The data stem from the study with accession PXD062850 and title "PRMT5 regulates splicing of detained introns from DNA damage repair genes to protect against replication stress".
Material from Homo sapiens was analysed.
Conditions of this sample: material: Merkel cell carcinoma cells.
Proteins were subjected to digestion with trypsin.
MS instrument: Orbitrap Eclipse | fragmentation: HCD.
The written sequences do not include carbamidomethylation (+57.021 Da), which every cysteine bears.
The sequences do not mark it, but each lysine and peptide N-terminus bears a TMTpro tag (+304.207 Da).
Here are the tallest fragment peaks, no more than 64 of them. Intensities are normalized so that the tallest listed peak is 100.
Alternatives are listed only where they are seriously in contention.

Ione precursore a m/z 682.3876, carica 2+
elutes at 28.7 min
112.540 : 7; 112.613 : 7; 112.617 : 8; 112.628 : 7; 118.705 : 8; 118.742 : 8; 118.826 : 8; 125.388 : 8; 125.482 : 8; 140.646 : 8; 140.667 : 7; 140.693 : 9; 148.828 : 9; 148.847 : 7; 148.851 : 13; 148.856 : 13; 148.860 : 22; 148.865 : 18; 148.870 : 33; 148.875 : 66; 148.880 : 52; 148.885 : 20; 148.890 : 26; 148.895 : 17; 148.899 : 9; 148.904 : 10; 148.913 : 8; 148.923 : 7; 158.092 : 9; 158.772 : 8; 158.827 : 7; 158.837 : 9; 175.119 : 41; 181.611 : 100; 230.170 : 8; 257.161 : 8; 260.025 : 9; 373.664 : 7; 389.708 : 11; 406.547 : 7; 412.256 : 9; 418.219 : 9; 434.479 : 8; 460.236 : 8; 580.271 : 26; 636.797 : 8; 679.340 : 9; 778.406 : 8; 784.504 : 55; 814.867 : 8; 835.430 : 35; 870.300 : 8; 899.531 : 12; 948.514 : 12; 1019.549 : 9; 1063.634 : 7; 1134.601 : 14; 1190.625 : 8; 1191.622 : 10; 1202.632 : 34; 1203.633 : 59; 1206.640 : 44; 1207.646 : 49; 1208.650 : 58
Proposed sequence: CDVVGLAAVR
Chance of being right: 99%
PTMs: only the fixed ones
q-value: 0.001
Neutral mass: 1362.761 Da
Fragment ions:
784.50 → y8
175.12 → y1
835.43 → b5
580.27 → b2
948.51 → b6
899.53 → y9
1019.55 → b7
679.34 → b3
158.09 → y1-NH3
778.41 → b4
257.16 → y2-NH3